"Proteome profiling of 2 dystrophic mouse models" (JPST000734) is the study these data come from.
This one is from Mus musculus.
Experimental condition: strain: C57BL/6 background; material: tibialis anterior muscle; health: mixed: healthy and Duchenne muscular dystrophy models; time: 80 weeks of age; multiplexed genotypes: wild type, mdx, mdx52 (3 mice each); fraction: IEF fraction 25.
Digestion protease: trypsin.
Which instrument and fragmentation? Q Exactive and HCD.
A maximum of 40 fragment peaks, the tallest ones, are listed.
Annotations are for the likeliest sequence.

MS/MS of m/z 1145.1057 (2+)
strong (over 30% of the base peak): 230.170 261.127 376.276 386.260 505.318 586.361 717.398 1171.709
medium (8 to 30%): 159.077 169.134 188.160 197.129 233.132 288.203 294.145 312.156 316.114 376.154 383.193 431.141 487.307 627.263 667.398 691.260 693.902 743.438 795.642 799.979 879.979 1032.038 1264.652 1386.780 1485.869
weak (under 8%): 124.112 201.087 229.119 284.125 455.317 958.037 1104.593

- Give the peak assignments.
  376.276: y1; 505.318: y2; 717.398: y4; 1171.709: y6; 693.902: y8++; 1485.869: y9; 743.438: y9++; 799.979: y10++; 261.127: b2; 376.154: b3; 691.260: b6; 487.307: y2-H2O; 197.129: b2-CH4SO; 312.156: b3-CH4SO; 383.193: b4-CH4SO; 627.263: b6-CH4SO; 233.132: a2; 201.087: int(AE); 229.119: int(LD); 316.114: int(DAE); 431.141: int(DAED); 455.317: int(PK[TMT6plex]); 667.398: int(PK[TMT6plex]PD); 230.170: cleaved tag

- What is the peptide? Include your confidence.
  M[Oxidation]LDAEDIVNTPK[TMT6plex]PDEK[TMT6plex] (prob. 99%)

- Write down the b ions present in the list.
  b2, b3 and b6.

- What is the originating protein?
  Alpha-actinin-3 (Actn3, O88990), residues 234 to 249.

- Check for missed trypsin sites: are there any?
  No missed sites.